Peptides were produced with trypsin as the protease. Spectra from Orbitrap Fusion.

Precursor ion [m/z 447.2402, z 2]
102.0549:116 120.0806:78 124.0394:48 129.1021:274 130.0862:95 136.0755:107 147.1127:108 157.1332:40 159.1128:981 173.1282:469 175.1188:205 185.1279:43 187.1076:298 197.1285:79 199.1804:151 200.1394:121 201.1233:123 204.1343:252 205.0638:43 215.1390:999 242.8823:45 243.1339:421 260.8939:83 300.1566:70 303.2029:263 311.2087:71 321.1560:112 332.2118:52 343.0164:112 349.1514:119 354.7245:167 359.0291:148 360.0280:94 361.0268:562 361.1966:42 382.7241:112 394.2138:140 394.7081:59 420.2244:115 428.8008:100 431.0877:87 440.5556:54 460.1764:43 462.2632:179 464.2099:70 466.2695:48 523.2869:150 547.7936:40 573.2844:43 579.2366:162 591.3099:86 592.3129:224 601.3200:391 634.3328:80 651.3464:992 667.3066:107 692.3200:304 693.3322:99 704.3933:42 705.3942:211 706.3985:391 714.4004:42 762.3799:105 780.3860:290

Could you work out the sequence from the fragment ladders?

Precursor m/z = 447.2402, charge = 2+, neutral mass = 892.466 Da.

y ladder as read from the C-terminus, with water plus a proton (19.018) as the base:
y1 147.1127: +128.0949 = K
y2 204.1343: +57.0216 = G
y3 303.2029: +99.0686 = V
y4 466.2695: +163.0666 = Y
y5 523.2869: +57.0174 = G
y(n) 651.3464: +128.0595 = possibly Q, or A + G (order not shown)
y(n) 780.3860: +129.0396 = E
Whole peptide (MH+) minus the last y ion: 113.09 = L/I

b ladder from the N-terminus, baseline proton = 1.007:
b2 243.1339: +242.1266 = possibly E + L/I, or K + N (order not shown)
b3 300.1566: +57.0227 = G

From b 300.1566, y 523.2869 and the neutral mass: 71.04 = A

The matched peptide is LEGAGYVGK, calculated mass 892.465 Da. Note that the steps do not separate L from I.

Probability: 99%
Fragment matches: {"a2": 215.1390, "y7": 651.3464, "b2": 243.1339, "y2-NH3": 187.1076, "y8": 780.3860, "y1-H2O": 129.1021, "y3": 303.2029, "y2": 204.1343, "y5": 523.2869, "int GAGY": 349.1514, "imm. E": 102.0549, "y1": 147.1127, "imm. Y": 136.0755, "y8-H2O": 762.3799, "y1-NH3": 130.0862, "b3": 300.1566, "y4": 466.2695}